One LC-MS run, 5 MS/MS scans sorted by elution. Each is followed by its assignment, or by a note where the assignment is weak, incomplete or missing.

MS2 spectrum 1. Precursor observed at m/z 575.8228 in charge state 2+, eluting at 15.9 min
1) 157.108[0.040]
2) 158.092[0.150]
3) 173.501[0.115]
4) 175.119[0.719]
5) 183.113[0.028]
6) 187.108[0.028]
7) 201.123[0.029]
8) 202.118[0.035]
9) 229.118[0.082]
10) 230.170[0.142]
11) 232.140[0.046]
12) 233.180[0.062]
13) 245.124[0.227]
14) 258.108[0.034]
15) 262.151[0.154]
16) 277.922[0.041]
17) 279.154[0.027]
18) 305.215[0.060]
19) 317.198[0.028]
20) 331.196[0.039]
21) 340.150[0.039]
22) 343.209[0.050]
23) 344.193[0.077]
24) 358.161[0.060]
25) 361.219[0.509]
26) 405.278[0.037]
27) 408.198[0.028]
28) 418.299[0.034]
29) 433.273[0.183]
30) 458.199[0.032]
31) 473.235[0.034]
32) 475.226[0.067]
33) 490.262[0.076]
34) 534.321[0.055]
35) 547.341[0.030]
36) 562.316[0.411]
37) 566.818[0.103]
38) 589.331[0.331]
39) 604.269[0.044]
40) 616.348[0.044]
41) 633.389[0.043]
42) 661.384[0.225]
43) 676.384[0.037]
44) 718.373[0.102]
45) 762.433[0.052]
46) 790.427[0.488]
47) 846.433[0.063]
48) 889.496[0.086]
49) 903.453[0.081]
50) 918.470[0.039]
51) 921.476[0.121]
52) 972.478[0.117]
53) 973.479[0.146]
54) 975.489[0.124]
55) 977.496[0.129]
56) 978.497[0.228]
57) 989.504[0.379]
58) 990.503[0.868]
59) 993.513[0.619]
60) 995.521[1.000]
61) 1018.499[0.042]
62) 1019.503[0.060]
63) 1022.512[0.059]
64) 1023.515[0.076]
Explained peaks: {"y1-H2O": 157.108, "y1-NH3": 158.092, "y1": 175.119, "internal VS": 187.108, "internal EV-CO": 201.123, "internal EV": 229.118, "y2-NH3": 245.124, "y2": 262.151, "cleaved tag": 305.215, "internal EVE-H2O": 340.150, "y3-H2O": 343.209, "y3-NH3": 344.193, "internal EVE": 358.161, "y3": 361.219, "a1": 405.278, "b1": 433.273, "y4-NH3": 473.235, "y4": 490.262, "a2": 534.321, "b2": 562.316, "parent-H2O(2+)": 566.818, "y5": 589.331, "a3": 633.389, "b3": 661.384, "y6": 718.373, "a4": 762.433, "b4": 790.427, "b5": 889.496}
Sequences that fit:
1. (tmtpro)-QEVEVSR [90%]
Molecular formula: C42[13C]7H84N12[15N]2O17
Bond coverage: 6 of 6
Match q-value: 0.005

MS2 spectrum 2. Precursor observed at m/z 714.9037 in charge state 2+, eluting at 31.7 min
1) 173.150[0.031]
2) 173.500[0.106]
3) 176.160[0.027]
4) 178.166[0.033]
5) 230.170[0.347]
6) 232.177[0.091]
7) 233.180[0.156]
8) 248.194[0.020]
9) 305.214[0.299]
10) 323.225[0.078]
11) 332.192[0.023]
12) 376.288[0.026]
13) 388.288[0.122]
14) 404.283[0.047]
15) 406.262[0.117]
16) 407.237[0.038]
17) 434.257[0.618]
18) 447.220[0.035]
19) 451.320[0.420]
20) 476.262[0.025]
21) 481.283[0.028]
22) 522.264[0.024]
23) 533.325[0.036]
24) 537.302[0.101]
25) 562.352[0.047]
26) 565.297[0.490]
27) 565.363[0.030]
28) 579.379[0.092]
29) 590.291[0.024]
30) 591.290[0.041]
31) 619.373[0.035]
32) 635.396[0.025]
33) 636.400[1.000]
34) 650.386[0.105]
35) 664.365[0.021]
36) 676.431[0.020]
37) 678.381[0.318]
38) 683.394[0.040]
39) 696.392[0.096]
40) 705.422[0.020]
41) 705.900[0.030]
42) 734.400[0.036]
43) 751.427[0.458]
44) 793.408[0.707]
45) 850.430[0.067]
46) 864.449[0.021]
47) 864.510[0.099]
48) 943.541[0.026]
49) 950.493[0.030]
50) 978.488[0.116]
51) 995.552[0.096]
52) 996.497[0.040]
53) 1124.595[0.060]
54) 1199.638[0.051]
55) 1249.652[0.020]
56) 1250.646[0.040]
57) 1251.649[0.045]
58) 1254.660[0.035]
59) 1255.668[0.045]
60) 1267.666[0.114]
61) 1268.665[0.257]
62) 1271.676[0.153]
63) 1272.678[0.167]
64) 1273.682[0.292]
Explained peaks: {"cleaved tag": 305.214, "a1": 376.288, "b1": 404.283, "y1": 451.320, "b2": 533.325, "y2": 565.363, "y3-NH3": 619.373, "y3": 636.400, "b3": 664.365, "parent-H2O(2+)": 705.900, "b4": 793.408, "b5": 864.449, "a6": 950.493, "b6": 978.488}
Sequences that fit:
1. (tmtpro)-VEMEANK(tmtpro) [65%]
2. other [35%]

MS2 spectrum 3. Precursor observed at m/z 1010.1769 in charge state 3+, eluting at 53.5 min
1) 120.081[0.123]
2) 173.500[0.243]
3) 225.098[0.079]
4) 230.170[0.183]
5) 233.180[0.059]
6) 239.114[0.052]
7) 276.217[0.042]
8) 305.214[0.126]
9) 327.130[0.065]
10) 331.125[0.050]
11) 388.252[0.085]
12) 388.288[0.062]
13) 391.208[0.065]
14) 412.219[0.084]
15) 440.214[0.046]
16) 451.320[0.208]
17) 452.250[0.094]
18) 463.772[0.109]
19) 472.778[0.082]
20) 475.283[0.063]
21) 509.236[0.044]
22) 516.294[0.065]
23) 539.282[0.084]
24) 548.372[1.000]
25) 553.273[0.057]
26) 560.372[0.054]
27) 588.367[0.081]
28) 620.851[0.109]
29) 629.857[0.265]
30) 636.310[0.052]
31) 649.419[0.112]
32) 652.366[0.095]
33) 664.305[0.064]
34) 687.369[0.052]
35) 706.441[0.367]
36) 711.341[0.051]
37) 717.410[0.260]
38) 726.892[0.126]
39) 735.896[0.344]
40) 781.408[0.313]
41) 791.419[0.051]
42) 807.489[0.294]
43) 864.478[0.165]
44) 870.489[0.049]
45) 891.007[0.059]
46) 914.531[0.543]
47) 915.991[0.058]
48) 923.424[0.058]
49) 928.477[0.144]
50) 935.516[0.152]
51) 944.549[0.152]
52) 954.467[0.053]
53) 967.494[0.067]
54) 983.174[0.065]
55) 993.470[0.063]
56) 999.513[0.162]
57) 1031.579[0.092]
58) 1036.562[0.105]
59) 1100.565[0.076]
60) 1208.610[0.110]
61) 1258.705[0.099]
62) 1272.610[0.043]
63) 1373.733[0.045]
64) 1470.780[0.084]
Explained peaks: {"imm. F": 120.081, "internal SH": 225.098, "internal HT": 239.114, "cleaved tag": 305.214, "internal TGDG": 331.125, "y1": 451.320, "b1": 452.250, "y6-H2O(2+)": 463.772, "y6(2+)": 472.778, "b2-CH4SO": 475.283, "y7(2+)": 516.294, "b2": 539.282, "y2": 548.372, "b3-CH4SO": 588.367, "y10-H2O(2+)": 620.851, "y10(2+)": 629.857, "y3": 649.419, "b3": 652.366, "y4": 706.441, "b4-CH4SO": 717.410, "y12-NH3(2+)": 726.892, "b4": 781.408, "y5": 807.489, "b5-CH4SO": 864.478, "b5": 928.477, "b6-CH4SO": 935.516, "y6": 944.549, "b6": 999.513, "y7": 1031.579, "b7-CH4SO": 1036.562, "b7": 1100.565, "b9-CH4SO": 1208.610, "y10": 1258.705, "b9": 1272.610}
Sequences that fit:
1. (tmtpro)-M(ox)SLEFATGDGTQPNGGLSHTGTPK(tmtpro) via the M+1 peak [90%]
Molecular formula: C117[13C]14H209N31[15N]4O44S
Bond coverage: 16 of 23

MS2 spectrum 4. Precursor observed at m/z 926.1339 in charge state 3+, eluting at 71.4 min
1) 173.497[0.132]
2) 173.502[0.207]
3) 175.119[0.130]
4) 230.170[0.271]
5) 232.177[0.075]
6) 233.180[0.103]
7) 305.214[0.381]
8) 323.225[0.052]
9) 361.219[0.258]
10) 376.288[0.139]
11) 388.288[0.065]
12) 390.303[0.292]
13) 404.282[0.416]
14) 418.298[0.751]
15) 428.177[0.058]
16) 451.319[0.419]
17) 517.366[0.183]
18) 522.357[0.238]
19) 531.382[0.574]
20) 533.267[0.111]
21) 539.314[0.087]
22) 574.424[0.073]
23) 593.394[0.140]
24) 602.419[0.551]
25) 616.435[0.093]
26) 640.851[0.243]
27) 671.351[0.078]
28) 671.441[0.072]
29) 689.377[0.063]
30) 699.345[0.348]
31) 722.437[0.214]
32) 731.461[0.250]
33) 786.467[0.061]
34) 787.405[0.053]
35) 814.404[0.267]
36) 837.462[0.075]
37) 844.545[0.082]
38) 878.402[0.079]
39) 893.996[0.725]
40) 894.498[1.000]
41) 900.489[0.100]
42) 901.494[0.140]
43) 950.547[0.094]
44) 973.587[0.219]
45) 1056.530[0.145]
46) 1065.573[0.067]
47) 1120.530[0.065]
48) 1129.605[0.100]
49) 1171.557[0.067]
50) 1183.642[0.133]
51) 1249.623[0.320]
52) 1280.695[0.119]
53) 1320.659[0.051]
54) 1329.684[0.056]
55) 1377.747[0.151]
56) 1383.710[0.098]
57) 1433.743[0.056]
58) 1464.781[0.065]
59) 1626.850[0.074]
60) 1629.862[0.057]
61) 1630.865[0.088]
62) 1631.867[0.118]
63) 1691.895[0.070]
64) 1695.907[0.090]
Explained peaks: {"y1": 175.119, "cleaved tag": 305.214, "b2": 539.314, "y12(2+)": 640.851, "a3": 671.351, "y13(2+)": 689.377, "b3": 699.345, "y7": 787.405, "y8": 900.489, "y11": 1183.642, "y12": 1280.695, "y13": 1377.747, "y14": 1464.781}
Sequences that fit:
1. (tmtpro)-SFC(cam)PGGTDSVSPPPSVIAQENLGR [90%]
Molecular formula: C113[13C]7H191N31[15N]2O40S
Bond coverage: 9 of 23
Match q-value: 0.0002

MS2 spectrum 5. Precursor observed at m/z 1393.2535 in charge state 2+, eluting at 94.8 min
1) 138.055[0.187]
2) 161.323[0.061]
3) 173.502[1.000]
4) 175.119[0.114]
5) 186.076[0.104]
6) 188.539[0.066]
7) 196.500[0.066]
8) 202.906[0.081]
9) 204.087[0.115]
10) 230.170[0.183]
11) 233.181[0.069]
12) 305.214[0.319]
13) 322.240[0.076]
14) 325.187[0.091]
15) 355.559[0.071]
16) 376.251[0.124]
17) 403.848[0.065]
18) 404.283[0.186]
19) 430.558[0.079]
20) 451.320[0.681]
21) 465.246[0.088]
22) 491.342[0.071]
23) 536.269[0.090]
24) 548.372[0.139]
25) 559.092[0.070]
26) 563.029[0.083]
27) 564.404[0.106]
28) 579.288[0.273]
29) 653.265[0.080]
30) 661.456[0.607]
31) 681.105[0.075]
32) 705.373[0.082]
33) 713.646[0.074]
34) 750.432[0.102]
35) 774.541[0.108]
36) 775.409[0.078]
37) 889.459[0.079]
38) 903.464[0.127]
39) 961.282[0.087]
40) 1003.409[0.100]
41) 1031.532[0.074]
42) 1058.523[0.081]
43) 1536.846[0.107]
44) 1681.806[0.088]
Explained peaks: {"cleaved tag": 305.214, "internal PVQ": 325.187, "y1": 451.320, "b1": 465.246, "y2": 564.404, "b2": 579.288, "y3": 661.456, "y4": 774.541, "b4": 775.409, "b5": 903.464, "b7": 1031.532}
Sequences that fit:
1. (tmtpro)-C(cam)NPVQGAMYSFPQVQLPLK(tmtpro) [99%]
Molecular formula: C114[13C]14H203N27[15N]4O33S2
Bond coverage: 9 of 18
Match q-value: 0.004

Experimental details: Source organism: Rattus norvegicus. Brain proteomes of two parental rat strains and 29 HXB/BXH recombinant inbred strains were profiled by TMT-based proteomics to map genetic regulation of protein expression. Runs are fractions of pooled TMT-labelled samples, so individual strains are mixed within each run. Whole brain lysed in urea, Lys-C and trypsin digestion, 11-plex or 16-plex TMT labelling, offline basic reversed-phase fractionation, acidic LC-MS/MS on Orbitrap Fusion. The sample: material: whole brain. Proteins were proteolysed with trypsin. How were the spectra acquired? On Orbitrap Fusion, using HCD.